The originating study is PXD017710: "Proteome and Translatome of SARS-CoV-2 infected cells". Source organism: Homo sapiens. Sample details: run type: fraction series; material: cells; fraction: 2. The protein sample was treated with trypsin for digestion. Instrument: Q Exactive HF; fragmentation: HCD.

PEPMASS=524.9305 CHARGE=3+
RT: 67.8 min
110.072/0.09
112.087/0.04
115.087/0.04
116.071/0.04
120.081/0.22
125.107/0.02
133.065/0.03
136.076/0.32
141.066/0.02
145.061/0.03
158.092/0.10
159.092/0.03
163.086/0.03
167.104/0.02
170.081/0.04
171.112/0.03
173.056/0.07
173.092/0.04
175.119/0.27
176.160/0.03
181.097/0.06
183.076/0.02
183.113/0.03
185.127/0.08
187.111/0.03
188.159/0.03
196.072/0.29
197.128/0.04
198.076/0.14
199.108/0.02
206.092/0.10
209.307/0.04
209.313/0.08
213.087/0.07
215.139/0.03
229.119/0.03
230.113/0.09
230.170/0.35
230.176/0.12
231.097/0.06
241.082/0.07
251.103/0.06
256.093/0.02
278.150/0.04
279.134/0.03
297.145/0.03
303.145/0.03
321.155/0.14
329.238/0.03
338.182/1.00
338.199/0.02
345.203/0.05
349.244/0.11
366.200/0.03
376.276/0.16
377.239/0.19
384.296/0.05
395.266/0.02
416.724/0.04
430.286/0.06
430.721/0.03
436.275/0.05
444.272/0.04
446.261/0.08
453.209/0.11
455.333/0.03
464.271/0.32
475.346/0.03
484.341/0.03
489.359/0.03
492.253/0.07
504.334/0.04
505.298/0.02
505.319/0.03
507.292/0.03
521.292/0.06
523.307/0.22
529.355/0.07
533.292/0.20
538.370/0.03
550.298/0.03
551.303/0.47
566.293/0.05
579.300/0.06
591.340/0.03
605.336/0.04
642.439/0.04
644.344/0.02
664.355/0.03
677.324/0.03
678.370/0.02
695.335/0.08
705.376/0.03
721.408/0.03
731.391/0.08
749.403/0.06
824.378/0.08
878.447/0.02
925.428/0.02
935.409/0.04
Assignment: (tmt)-FSSPTEELDYR
Confidence in the match: high, 99%
Lower-ranked matches: none
Mods: a TMT 6/10/11-plex tag on the N-terminus
Formula: C67[13C]4H106N15[15N]O24
Monoisotopic mass: 1571.7670 Da
Explained intensity: 60%
From protein: Transforming acidic coiled-coil-containing protein 2 (TACC2, O95359)
Residues: 2510-2520
Protein's organism: Homo sapiens
Observed mass: 1571.770 Da
Order not shown by the fragments: none
Peak assignments: 175.119 y1 +R | 338.182 y2 +Y | 453.209 y3 +D | 566.293 y4 +L | 695.335 y5 +E | 824.378 y6 +E | 925.428 y7 +T | 377.239 b1 +(tmt)-F | 464.271 b2 +S | 551.303 b3 +S | 749.403 b5 +PT | 878.447 b6 +E | 158.092 y1-NH3 | 321.155 y2-NH3 | 677.324 y5-H2O | 446.261 b2-H2O | 533.292 b3-H2O | 731.391 b5-H2O | 349.244 a1 | 436.275 a2 | 523.307 a3 | 721.408 a5 | 171.112 internal-PT-CO | 181.097 internal-PT-H2O | 199.108 internal-PT | 213.087 internal-TE-H2O | 229.119 internal-LD | 231.097 internal-TE | 112.087 Imm-R-NH3 | 120.081 Imm-F | 136.076 Imm-Y | 230.170 whole tag